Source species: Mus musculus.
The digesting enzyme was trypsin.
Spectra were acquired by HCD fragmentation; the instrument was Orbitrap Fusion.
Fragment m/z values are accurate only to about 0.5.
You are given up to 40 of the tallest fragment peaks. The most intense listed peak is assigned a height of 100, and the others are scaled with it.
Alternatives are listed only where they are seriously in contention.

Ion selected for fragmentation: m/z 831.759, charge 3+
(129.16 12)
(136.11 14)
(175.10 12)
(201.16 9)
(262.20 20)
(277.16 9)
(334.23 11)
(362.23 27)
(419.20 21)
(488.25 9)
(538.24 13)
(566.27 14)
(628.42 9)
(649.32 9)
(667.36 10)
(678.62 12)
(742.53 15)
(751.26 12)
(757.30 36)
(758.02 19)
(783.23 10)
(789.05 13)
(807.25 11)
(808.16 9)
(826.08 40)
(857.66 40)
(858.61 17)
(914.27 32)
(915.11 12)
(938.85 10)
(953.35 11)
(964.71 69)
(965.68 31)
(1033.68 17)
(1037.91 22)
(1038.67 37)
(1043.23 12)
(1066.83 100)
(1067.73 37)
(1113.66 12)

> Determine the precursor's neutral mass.
2492.255 Da, calculated as (m/z − 1.00728) × 3.

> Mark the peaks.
[(175.10, "y1"), (262.20, "y2"), (334.23, "a3 or b6^2+"), (362.23, "b3"), (419.20, "b4"), (488.25, "y4"), (538.24, "a5 or y13^3+"), (566.27, "b5"), (649.32, "b6-H2O"), (667.36, "b6"), (678.62, "y11^2+"), (742.53, "y12^2+"), (757.30, "y19^3+"), (807.25, "y13^2+"), (826.08, "p-H2O^3+"), (857.66, "y14^2+"), (914.27, "y15^2+"), (938.85, "b16^2+"), (964.71, "y16^2+"), (1037.91, "y17^2+"), (1043.23, "b18-H2O^2+"), (1066.83, "y18^2+")]

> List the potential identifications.
1. (-17.03)-QLHGFTITEQPFPLQREPESR (confidence 99%)

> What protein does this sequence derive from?
Centrosomal protein of 55 kDa (Cep55, Q8BT07), residues 398 to 418.

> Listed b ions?
b3, b4, b5, b6 and b16.

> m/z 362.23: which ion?
m/z: 362.23 | Ion: b3 | Description: the first 3 residues (QLH), charge 1+